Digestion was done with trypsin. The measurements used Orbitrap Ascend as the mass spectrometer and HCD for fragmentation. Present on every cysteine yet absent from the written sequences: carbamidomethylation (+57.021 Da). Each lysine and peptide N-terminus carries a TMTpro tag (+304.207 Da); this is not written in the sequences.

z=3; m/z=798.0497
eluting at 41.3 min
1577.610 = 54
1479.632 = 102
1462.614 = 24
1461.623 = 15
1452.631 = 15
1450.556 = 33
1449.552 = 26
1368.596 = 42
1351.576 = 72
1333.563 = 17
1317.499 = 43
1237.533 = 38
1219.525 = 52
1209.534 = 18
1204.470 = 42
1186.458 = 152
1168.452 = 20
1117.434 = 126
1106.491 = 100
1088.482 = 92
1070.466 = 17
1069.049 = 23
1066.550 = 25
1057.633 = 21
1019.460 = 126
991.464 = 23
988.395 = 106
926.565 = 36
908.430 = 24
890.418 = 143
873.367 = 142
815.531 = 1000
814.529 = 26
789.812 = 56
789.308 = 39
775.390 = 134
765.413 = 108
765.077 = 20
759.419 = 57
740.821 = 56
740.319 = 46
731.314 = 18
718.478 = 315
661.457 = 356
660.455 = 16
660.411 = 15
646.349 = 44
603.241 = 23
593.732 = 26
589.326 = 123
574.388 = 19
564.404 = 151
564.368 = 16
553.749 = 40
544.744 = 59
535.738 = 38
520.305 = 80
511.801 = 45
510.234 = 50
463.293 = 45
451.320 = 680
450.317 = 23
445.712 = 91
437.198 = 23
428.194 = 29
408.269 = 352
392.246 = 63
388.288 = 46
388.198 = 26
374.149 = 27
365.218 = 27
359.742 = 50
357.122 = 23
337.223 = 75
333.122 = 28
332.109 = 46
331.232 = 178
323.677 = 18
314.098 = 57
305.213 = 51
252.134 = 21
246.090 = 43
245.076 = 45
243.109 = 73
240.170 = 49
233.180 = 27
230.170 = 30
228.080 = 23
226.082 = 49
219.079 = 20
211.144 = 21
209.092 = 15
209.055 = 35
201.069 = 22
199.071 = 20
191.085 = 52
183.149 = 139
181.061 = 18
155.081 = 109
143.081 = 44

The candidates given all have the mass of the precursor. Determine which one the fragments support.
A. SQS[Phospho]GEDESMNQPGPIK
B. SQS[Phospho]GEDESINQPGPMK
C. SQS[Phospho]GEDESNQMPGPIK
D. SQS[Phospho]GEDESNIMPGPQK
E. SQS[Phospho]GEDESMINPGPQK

Choice A, SQS[Phospho]GEDESMNQPGPIK. Ion matches (b and y): 17 for A, 7 for B, 15 for C, 7 for D and 8 for E.

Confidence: 99%
Assigned peaks: 451.320 [y1], 564.404 [y2], 661.457 [y3], 331.232 [y3(2+)], 718.478 [y4], 359.742 [y4(2+)], 815.531 [y5], 408.269 [y5(2+)], 1057.633 [y7], 392.246 [b1], 520.305 [b2], 873.367 [b5], 988.395 [b6], 1117.434 [b7], 1204.470 [b8], 1449.552 [b10], 1577.610 [b11], 926.565 [y6-NH3], 589.326 [b3-H3PO4], 646.349 [b4-H3PO4], 775.390 [b5-H3PO4], 890.418 [b6-H3PO4], 1019.460 [b7-H3PO4], 1106.491 [b8-H3PO4], 1186.458 [b8-H2O], 1237.533 [b9-H3PO4], 1317.499 [b9-H2O], 1351.576 [b10-H3PO4], 1479.632 [b11-H3PO4], 155.081 [internal PG], 183.149 [internal PI-CO], 191.085 [internal SM-CO], 201.069 [internal SM-H2O], 211.144 [internal PI], 219.079 [internal SM], 243.109 [internal NQ], 245.076 [internal ED], 246.090 [internal MN], 252.134 [internal PGP], 314.098 [internal DES-H2O], 332.109 [internal DES], 333.122 [internal SMN], 365.218 [internal PGPI], 374.149 [internal MNQ], 305.213 [tag ion], 1450.556 [b10 M+1]